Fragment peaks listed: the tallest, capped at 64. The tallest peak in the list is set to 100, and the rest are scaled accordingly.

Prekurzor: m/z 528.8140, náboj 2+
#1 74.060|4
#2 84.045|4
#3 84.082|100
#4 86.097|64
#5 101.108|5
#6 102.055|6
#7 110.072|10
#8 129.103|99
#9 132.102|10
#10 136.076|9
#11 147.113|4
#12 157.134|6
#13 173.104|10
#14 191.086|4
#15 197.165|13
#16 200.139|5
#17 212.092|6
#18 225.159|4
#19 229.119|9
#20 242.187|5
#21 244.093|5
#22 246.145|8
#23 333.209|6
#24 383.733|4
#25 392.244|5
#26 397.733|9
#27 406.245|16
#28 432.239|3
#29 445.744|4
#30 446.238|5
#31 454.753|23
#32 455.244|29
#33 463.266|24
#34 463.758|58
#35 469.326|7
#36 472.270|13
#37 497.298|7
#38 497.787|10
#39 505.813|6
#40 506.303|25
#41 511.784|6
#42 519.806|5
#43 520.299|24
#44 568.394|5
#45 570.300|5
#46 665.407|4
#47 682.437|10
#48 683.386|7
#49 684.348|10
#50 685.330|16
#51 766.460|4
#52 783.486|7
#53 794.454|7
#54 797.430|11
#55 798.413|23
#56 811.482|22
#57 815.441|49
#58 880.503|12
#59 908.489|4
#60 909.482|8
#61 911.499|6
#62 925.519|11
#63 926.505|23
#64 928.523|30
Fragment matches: y1 +L = 132.102, y2 +N = 246.145, y7 = 815.441, y8 +L = 928.523, b2 +KL = 242.187, b4 +AR = 469.326, b5 +V = 568.394, b6 +N = 682.437, b7 +E = 811.482, b7++ = 406.245, b8 +N = 925.519, b8++ = 463.266, y2-NH3 = 229.119, y7-H2O = 797.430, y7-NH3 = 798.413, y8-NH3 = 911.499, b2-NH3 = 225.159, b6-NH3 = 665.407, b6-NH3++ = 333.209, b7-NH3 = 794.454, b7-NH3++ = 397.733, b8-NH3 = 908.489, b8-NH3++ = 454.753, a1 = 101.108, a7 = 783.486, precursor-H2O++ = 519.806, precursor-NH3++ = 520.299, NE internal = 244.093, imm. E-H2O = 84.045, imm. K-NH3 = 84.082, imm. L/I = 86.097, imm. E = 102.055
Proposed sequence: KLARVNENL (prob. 0.99)
PTMs: none; Molecular formula: C45H81N15O14; Calculated monoisotopic mass: 1055.6087 Da; Backbone bonds with an ion: 7 of 8; Organism: Homo sapiens; Stretches of unproven order: A3-R4

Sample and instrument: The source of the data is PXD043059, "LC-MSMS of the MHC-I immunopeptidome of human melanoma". Organism of origin: Homo sapiens. The sample: extract: MHC class I immunoprecipitated peptides. These peptides were analyzed without prior protease digestion. Spectra were acquired on orbitrap.